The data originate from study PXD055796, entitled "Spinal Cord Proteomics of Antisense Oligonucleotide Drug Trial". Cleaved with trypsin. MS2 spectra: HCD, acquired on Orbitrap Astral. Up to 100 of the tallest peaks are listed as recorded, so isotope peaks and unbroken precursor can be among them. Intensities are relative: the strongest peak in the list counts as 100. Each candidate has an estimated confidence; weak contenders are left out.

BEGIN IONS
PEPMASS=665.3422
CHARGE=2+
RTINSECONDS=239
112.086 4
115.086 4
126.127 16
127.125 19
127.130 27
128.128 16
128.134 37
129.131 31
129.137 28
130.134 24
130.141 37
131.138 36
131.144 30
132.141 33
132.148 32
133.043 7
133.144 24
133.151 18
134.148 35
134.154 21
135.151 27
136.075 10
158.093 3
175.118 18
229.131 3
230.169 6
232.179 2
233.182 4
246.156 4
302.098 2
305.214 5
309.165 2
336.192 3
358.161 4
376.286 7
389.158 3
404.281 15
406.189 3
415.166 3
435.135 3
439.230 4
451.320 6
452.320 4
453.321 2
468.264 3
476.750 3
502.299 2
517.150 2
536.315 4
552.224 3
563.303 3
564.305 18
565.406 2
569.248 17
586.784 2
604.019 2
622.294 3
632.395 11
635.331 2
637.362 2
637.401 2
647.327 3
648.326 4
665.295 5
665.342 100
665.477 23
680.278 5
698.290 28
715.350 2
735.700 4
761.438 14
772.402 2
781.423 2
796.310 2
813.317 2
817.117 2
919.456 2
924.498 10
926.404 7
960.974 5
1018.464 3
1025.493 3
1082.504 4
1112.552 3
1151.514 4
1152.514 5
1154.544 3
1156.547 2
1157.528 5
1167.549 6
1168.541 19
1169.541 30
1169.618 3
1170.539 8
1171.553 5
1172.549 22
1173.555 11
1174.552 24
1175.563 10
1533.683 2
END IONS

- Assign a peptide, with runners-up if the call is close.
  [TMTpro]-VLDEYC[Carbamidomethyl]AR
Confidence: 99%

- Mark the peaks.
  112.09 = Imm-R-NH3; 126.13 = tag reporter; 127.13 = tag reporter; 127.13 = tag reporter; 128.13 = tag reporter; 128.13 = tag reporter; 129.13 = tag reporter; 129.14 = tag reporter; 130.13 = tag reporter; 130.14 = tag reporter; 131.14 = tag reporter; 131.14 = tag reporter; 132.14 = tag reporter; 132.15 = tag reporter; 133.04 = Imm-C(cam); 133.14 = tag reporter; 133.15 = tag reporter; 134.15 = tag reporter; 134.15 = tag reporter; 135.15 = tag reporter; 136.08 = Imm-Y; 158.09 = y(1)-NH3; 175.12 = y(1); 229.13 = y(2)-NH3; 246.16 = y(2); 305.21 = whole tag; 358.16 = int. LDE; 376.29 = a(1); 389.16 = y(3)-NH3; 404.28 = b(1); 406.19 = y(3); 552.22 = y(4)-NH3; 569.25 = y(4); 632.40 = b(3); 665.34 = p++; 680.28 = y(5)-H2O; 698.29 = y(5); 761.44 = b(4); 813.32 = y(6); 924.50 = b(5); 926.40 = y(7)

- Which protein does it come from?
  Calcium-dependent secretion activator 1 (CADPS, Q9ULU8), residues 711 to 718; number of other genes with the same peptide: 1.

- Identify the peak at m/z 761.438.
  The peak at m/z 761.438 is b(4): the first 4 residues (VLDE), charge 1+.

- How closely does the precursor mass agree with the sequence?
  Calculated m/z: 665.3432; error: -1.6 ppm.

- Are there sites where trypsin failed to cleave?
  There are none.